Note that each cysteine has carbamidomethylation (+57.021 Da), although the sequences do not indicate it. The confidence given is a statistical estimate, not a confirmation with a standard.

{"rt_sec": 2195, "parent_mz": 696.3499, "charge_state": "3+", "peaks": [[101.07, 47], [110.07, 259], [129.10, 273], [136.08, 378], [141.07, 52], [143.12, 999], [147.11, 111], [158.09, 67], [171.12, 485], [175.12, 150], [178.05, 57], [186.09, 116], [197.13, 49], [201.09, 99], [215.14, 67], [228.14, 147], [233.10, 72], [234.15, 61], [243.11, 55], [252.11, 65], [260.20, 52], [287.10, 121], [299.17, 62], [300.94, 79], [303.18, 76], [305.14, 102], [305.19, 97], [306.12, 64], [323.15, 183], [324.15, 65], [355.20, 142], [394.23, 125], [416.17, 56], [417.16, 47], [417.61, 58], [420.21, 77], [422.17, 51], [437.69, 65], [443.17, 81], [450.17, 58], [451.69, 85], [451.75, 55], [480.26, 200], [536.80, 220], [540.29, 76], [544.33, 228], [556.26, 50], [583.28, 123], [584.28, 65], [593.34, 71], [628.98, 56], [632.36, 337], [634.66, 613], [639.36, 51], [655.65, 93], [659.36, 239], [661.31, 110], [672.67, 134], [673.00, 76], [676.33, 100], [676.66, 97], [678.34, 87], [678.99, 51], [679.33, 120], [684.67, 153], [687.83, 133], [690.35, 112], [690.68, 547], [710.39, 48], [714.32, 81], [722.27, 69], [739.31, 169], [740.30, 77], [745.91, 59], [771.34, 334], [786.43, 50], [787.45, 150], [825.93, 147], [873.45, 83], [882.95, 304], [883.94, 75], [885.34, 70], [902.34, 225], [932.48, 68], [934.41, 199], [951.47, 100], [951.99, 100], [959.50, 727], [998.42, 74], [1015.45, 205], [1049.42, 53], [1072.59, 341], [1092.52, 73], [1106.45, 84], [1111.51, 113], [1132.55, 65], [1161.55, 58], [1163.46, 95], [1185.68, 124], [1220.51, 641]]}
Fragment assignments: 175.12 is y1 | 303.18 is y2 | 544.33 is y4 | 659.36 is y5 | 787.45 is y6 | 394.23 is y6++ | 451.75 is y7++ | 959.50 is y8 | 480.26 is y8++ | 1072.59 is y9 | 536.80 is y9++ | 1185.68 is y10 | 593.34 is y10++ | 710.39 is y12++ | 745.91 is y13++ | 825.93 is y14++ | 882.95 is y15++ | 951.47 is y16++ | 634.66 is y16+++ | 672.67 is y17+++ | 186.09 is b2 | 323.15 is b3 | 739.31 is b7 | 451.69 is b8++ | 1015.45 is b9 | 305.14 is b3-H2O | 306.12 is b3-NH3 | 722.27 is b7-NH3 | 885.34 is b8-NH3 | 443.17 is b8-NH3++ | 998.42 is b9-NH3 | 1111.51 is b10-NH3 | 556.26 is b10-NH3++ | 584.28 is b11-H2O++ | 883.94 is b16-H2O++ | 158.09 is a2 | 690.35 is precursor-H2O+++ | 690.68 is precursor-NH3+++ | 143.12 is internal-IG-CO | 171.12 is internal-IG | 252.11 is internal-NH | 101.07 is Q immonium | 110.07 is H immonium | 136.08 is Y immonium
Peptide call: ANHNCAAYLIGDKDQIQR
Confidence: 0.99
Mods: only the fixed ones | Mass error: +12.7 ppm | Intensity explained: 59% | Bond coverage: 16 of 17 | From protein: YigZ family protein (RAK27_08940, A0AAW9K1X8) | Protein positions: 52-69 | Precursor neutral mass: 2086.028 Da | Residues the ladder does not order: Q15-I16

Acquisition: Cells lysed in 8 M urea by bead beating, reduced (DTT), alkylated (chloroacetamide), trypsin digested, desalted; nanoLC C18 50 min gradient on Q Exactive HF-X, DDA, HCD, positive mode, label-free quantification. Conditions of this sample: material: bacterial cells; medium: meat simulation medium; time: exponential growth phase. Digestion of the proteins employed trypsin. The instrument was Q Exactive HF-X, and the fragmentation method was HCD.